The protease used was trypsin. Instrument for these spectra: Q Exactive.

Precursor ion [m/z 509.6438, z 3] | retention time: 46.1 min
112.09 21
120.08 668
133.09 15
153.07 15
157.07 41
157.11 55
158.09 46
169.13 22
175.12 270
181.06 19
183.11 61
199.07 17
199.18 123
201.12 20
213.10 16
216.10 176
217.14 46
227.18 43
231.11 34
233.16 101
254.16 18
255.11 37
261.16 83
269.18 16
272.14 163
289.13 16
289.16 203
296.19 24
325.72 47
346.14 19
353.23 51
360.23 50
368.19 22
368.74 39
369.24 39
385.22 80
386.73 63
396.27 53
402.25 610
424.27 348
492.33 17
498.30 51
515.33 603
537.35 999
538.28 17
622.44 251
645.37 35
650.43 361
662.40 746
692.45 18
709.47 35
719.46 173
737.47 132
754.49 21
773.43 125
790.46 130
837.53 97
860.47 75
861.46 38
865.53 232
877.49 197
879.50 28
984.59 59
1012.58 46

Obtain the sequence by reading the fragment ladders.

The precursor's neutral mass is 1525.910 Da, given m/z 509.6438 and charge 3+.

y series read C-terminus first; origin at water plus a proton (19.018):
y1 175.12: +156.10 = R
y2 289.16: +114.04 = N
y3 402.25: +113.09 = L/I
y4 515.33: +113.08 = L/I
y5 662.40: +147.07 = F
y6 790.46: +128.06 = Q
y7 877.49: +87.03 = S
Between the last y ion and the whole peptide (MH+): 649.43 = an unresolved gap

b ladder as read from the N-terminus, with a proton (1.007) as the base:
b2 254.16: +253.15 = a gap, perhaps P + R
b3 353.23: +99.07 = V
b4 424.27: +71.04 = A
b5 537.35: +113.08 = L/I
b6 650.43: +113.08 = L/I
b7 737.47: +87.04 = S
b8 865.53: +128.06 = Q

These singly charged ions give only part of the sequence: [253.15]VALLSQFLLNR. Each L may be isoleucine.

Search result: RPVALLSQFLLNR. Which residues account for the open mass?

Gap 253.15 -> RP (253.154)
Calculated mass 1525.909 Da; observed 1525.910 Da.

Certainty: confident
Fragment annotation: R-NH3 immonium 112.09; F immonium 120.08; y(1)-H2O+ 157.11; y(1)-NH3+ 158.09; y(1)+ 175.12; LS-H2O internal 183.11; LL-CO internal 199.18; LS internal 201.12; SQ internal 216.10; LL internal 227.18; FL-CO internal 233.16; b(2)+ 254.16; FL internal 261.16; b(5)++ 269.18; y(2)-NH3+ 272.14; y(2)+ 289.16; b(6)++ 325.72; b(3)+ 353.23; b(7)-H2O++ 360.23; b(7)++ 369.24; y(3)-NH3+ 385.22; a(4)+ 396.27; y(3)+ 402.25; b(4)+ 424.27; y(4)-NH3+ 498.30; y(4)+ 515.33; b(5)+ 537.35; a(6)+ 622.44; y(5)-NH3+ 645.37; b(6)+ 650.43; y(5)+ 662.40; a(7)+ 709.47; b(7)-H2O+ 719.46; b(7)+ 737.47; y(6)-NH3+ 773.43; y(6)+ 790.46; a(8)+ 837.53; b(8)+ 865.53; y(7)+ 877.49